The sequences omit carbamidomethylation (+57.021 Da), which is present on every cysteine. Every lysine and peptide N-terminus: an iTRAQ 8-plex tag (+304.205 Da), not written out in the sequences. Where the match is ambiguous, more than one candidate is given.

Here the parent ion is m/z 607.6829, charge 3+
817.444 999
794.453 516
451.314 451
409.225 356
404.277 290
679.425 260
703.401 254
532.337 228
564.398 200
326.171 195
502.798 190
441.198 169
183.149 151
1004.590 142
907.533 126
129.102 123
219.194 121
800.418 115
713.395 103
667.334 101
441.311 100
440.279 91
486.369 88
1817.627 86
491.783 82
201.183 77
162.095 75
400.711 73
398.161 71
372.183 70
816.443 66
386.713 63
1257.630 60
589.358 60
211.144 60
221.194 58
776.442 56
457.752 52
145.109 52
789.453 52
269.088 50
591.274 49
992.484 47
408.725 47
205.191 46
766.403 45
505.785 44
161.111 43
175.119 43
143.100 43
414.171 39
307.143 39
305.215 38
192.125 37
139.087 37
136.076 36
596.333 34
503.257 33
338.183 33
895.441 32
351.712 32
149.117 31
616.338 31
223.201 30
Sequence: VQGNNPLDDLK
Confidence in the match: almost certain, 99%
Elemental formula: C65[13C]14H133N21[15N]2O25; Mass error: +0.8 ppm; Intensity explained: 63%; Order not fixed by the main ion series: none
Marked peaks:
817.444 999 b5
794.453 516 y4
451.314 451 y1
409.225 356 unknown
404.277 290 b1
679.425 260 y3
703.401 254 b4
532.337 228 b2
564.398 200 y2
326.171 195 int. PLD
502.798 190 y6²⁺
441.198 169 int. PLDD
183.149 151 int. PL-CO
1004.590 142 y6
907.533 126 y5
129.102 123 unknown
219.194 121 unknown
800.418 115 b5-NH3
713.395 103 unknown
667.334 101 unknown
441.311 100 unknown
440.279 91 unknown
486.369 88 unknown
1817.627 86 unknown
491.783 82 unknown
201.183 77 unknown
162.095 75 unknown
400.711 73 unknown
398.161 71 unknown
372.183 70 unknown
816.443 66 unknown
386.713 63 unknown
1257.630 60 b9
589.358 60 b3
211.144 60 int. PL
221.194 58 unknown
776.442 56 y4-H2O
457.752 52 unknown
145.109 52 unknown
789.453 52 a5
269.088 50 unknown
591.274 49 unknown
992.484 47 unknown
408.725 47 unknown
205.191 46 unknown
766.403 45 unknown
505.785 44 unknown
161.111 43 unknown
175.119 43 unknown
143.100 43 unknown
414.171 39 int. QGNN
307.143 39 unknown
305.215 38 whole tag
192.125 37 unknown
139.087 37 unknown
136.076 36 unknown
596.333 34 unknown
503.257 33 unknown
338.183 33 unknown
895.441 32 unknown
351.712 32 unknown
149.117 31 unknown
616.338 31 unknown
223.201 30 unknown

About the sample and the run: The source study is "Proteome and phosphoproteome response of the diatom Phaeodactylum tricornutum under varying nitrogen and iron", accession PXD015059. The sample comes from Phaeodactylum tricornutum. Conditions of this sample: material: cells; fraction: fraction 4. MS/MS acquired on LTQ Orbitrap Velos.